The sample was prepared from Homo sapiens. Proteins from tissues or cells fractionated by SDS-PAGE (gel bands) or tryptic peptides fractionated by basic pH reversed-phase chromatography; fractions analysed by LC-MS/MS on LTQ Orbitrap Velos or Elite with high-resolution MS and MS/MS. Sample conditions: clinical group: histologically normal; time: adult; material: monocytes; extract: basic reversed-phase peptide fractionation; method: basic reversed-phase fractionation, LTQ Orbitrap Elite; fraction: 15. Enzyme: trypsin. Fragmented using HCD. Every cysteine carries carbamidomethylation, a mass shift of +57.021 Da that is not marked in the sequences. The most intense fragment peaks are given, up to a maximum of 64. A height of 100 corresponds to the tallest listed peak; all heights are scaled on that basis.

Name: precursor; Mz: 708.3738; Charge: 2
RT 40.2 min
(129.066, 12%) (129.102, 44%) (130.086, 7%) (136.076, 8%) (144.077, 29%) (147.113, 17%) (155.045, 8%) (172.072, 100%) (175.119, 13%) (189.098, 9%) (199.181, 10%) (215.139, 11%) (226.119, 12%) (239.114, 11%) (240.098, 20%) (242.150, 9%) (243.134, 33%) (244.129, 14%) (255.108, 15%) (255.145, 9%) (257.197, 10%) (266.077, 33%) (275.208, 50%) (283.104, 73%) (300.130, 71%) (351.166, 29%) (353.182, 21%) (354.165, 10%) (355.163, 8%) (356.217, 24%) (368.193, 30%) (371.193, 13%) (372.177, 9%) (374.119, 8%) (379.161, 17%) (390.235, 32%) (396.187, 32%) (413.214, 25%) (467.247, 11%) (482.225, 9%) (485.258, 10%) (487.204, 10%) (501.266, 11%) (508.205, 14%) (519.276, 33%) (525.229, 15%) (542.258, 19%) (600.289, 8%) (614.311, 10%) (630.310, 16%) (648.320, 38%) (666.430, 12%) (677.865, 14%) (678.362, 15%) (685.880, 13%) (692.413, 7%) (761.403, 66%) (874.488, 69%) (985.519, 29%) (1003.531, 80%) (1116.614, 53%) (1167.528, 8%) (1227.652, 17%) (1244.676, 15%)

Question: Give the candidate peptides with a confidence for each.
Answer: [Carbamyl]-QQLELLEEDKK
Match confidence: 0.99

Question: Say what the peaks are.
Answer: y1-H2O (129.102) | y1-NH3 (130.086) | a1 (144.077) | y1 (147.113) | b1 (172.072) | internal LE-CO (215.139) | internal QL (242.150) | internal LE (243.134) | internal DK (244.129) | y2-H2O (257.197) | y2 (275.208) | b2-NH3 (283.104) | b2 (300.130) | internal QLE-H2O (353.182) | internal LEE-H2O (354.165) | internal LEL (356.217) | internal QLE (371.193) | internal LEE (372.177) | internal EED (374.119) | y3 (390.235) | b3-NH3 (396.187) | b3 (413.214) | internal ELLE (485.258) | internal LEED (487.204) | y4-H2O (501.266) | y4 (519.276) | b4-NH3 (525.229) | b4 (542.258) | y5-H2O (630.310) | y5 (648.320) | y6 (761.403) | y7 (874.488) | y8-H2O (985.519) | y8 (1003.531) | y9 (1116.614) | y10-NH3 (1227.652) | y10 (1244.676)

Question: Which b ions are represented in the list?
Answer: b1, b2, b3 and b4.